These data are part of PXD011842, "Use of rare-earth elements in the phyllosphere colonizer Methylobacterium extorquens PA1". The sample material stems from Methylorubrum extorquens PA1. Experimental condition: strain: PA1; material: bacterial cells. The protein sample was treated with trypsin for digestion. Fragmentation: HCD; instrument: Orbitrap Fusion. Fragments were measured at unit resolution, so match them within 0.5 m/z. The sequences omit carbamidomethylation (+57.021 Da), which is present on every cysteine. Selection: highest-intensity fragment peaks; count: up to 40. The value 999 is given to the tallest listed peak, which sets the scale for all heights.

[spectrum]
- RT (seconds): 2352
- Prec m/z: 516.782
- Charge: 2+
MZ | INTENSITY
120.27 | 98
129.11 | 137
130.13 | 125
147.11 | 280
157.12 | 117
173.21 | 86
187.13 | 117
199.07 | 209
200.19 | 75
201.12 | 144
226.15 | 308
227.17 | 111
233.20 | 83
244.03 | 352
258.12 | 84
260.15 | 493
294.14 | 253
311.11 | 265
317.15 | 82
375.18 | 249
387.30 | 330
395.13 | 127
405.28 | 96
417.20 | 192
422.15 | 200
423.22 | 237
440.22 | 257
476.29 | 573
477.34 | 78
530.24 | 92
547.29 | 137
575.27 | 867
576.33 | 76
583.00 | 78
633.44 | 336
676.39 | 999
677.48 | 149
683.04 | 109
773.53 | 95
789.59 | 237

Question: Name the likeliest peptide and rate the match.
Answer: {"ENITVTDIK": "99%"}

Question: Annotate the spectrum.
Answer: {"147.11": "y1", "260.15": "y2", "375.18": "y3", "476.29": "y4", "575.27": "y5", "676.39": "y6", "789.59": "y7", "395.13": "y7²⁺", "244.03": "b2", "129.11": "y1-H2O", "226.15": "b2-H2O", "440.22": "b4-H2O", "477.34": "y4 isotope", "576.33": "y5 isotope", "677.48": "y6 isotope"}

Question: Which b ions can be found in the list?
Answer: b2.

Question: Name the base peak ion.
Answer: The ion observed at m/z 676.39 is y6. It represents the last 6 residues (TVTDIK), charge 1+.